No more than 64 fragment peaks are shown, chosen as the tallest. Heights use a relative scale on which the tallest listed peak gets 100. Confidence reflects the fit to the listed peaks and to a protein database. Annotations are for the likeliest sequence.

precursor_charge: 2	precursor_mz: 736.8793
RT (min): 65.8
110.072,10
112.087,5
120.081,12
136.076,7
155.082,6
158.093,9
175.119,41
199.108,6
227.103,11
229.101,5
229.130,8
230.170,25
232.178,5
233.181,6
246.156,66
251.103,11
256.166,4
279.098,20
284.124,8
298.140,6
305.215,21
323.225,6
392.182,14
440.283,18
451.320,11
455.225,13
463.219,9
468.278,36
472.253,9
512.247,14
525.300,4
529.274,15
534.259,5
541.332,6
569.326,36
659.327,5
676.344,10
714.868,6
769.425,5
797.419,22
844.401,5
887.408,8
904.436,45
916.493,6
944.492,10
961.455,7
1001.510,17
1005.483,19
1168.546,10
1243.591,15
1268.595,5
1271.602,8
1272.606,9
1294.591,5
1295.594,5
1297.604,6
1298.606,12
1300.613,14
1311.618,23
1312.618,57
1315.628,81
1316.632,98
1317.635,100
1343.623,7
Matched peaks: 175.119 [y_1 +R], 246.156 [y_2 +A], 472.253 [y_4 +PE], 529.274 [y_5 +G], 676.344 [y_6 +F], 904.436 [y_8 +PM], 1005.483 [y_9 +T], 468.278 [b_1 +(+304.21)-Y], 569.326 [b_2 +T], 797.419 [b_4 +PM], 944.492 [b_5 +F], 1001.510 [b_6 +G], 158.093 [y_1-NH3], 229.130 [y_2-NH3], 455.225 [y_4-NH3], 512.247 [y_5-NH3], 887.408 [y_8-NH3], 440.283 [a_1], 541.332 [a_2], 769.425 [a_4], 916.493 [a_5], 284.124 [internal-GPE], 298.140 [internal-PEA], 112.087 [immonium R-NH3], 120.081 [immonium F], 136.076 [immonium Y], 305.215 [tag ion]
Match: (+304.21)-YTPMFGPEAR
Conf.: confident, 99%
Elemental formula: C61[13C]7H102N14[15N]2O18S | Calculated mass: 1471.7454 Da | Intensity explained: 42% | Bond coverage: 7 of 9 | Protein: Sphingomyelin phosphodiesterase 4 (SMPD4, Q9NXE4) | Location: 581-590 | Taxon: Homo sapiens | Precursor neutral mass: 1471.744 Da

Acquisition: The sample: organism: Homo sapiens; influenza A virus; strain: A549; material: cells; fraction: F14. Proteins were subjected to digestion with trypsin. The peptide ions were fragmented by HCD.